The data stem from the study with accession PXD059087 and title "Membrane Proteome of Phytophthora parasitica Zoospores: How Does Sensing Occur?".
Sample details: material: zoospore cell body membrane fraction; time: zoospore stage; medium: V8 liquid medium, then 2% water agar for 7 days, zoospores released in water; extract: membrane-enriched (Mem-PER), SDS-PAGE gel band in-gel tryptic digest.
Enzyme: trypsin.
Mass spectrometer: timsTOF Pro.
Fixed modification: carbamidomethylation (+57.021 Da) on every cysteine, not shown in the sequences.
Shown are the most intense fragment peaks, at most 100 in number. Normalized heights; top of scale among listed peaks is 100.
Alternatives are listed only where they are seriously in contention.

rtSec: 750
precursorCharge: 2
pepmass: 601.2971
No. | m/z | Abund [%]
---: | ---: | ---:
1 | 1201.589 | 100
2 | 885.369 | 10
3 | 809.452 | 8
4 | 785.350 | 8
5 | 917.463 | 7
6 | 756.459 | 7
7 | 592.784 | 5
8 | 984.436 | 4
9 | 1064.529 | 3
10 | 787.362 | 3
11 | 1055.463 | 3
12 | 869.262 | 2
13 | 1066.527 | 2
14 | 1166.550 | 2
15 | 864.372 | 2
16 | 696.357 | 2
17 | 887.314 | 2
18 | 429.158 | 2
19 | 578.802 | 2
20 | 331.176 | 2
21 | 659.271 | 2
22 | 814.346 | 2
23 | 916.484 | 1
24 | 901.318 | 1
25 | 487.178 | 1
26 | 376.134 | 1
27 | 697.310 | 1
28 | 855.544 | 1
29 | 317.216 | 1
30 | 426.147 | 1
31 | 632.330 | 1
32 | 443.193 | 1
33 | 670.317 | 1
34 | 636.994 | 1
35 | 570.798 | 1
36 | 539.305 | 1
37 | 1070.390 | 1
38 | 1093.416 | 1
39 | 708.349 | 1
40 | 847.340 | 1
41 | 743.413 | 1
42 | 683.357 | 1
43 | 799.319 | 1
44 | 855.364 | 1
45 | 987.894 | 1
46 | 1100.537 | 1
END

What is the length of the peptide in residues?
Its length is 11 residues.

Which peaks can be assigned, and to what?
y3 317.216
y6 632.330
y9 917.463
y10 1064.529
b7 814.346
b8 885.369
b8^2 443.193
b9 984.436
b10 1055.463
p-NH3^2 592.784
p 1201.589

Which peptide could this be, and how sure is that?
HFEGVDEAVAK, probability 99%

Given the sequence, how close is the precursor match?
A theoretical m/z of 601.2960 puts the error at +1.8 ppm.